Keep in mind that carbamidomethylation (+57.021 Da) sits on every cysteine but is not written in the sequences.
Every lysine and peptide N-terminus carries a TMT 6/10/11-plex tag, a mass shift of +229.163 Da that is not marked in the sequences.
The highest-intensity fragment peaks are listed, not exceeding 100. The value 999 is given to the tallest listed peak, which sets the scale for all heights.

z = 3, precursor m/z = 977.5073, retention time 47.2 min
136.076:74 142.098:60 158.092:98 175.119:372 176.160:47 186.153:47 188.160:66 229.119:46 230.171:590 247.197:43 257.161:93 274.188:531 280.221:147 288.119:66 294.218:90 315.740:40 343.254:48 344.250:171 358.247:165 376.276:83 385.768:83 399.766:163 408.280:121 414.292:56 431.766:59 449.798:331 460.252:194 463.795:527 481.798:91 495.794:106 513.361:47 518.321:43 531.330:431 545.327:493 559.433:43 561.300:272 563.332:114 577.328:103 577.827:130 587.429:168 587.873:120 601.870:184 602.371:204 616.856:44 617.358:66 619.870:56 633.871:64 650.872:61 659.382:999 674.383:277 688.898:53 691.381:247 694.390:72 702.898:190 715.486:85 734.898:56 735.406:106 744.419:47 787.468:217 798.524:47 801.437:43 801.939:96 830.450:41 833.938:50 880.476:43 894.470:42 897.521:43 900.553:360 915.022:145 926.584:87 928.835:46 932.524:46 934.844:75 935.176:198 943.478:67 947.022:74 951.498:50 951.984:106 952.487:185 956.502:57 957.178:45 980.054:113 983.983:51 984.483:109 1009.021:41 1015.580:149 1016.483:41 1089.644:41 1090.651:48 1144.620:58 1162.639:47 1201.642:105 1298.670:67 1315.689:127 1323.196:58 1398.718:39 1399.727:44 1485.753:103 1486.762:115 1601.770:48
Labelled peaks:
imm(Y)	136.076
y1-NH3	158.092
y1	175.119
cleaved tag	230.171
y2-NH3	257.161
y2	274.188
int. TGE	288.119
b1++	294.218
b2++	358.247
b3++	431.766
y4	460.252
b4++	495.794
a1	559.433
y5	561.300
b5++	577.328
b5++ isotope	577.827
b1	587.429
b6++	633.871
y6	674.383
b7++	691.381
b2	715.486
b8++	734.898
y7	787.468
b3-CH4SO	798.524
y8	900.553
b4-CH4SO	926.584
y9	1015.580
b5-CH4SO	1089.644
b5-CH4SO isotope	1090.651
y10	1144.620
y11	1201.642
y12-NH3	1298.670
y12	1315.689
y13-CH4SO	1398.718
y13-CH4SO isotope	1399.727
y14-CH4SO	1485.753
y14-CH4SO isotope	1486.762
Interpretation: KQM(ox)QYLDSM(ox)NGEDLLLTGEVR, 0.99
Mods: oxidation on M3 and oxidation on M9
Chemical formula: C119[13C]8H210N30[15N]2O42S2
Theoretical neutral mass: 2929.4931 Da
Explained intensity: 42%
Cleavages seen: 19 of 20
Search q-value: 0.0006
From protein: Ubiquinol-cytochrome c reductase complex assembly factor 1 (Uqcc1, Q9CWU6)
Precursor neutral mass: 2929.500 Da
Order not fixed by the main ion series: G18-E19

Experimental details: Species sampled: Mus musculus. Sample details: strain: C57BL/6 background; material: tibialis anterior muscle; health: mixed: healthy and Duchenne muscular dystrophy models; time: 16 weeks of age; multiplexed genotypes: wild type, mdx, mdx52 (3 mice each); fraction: IEF fraction 39. Enzyme: trypsin. Instrument: Q Exactive (fragmentation by HCD).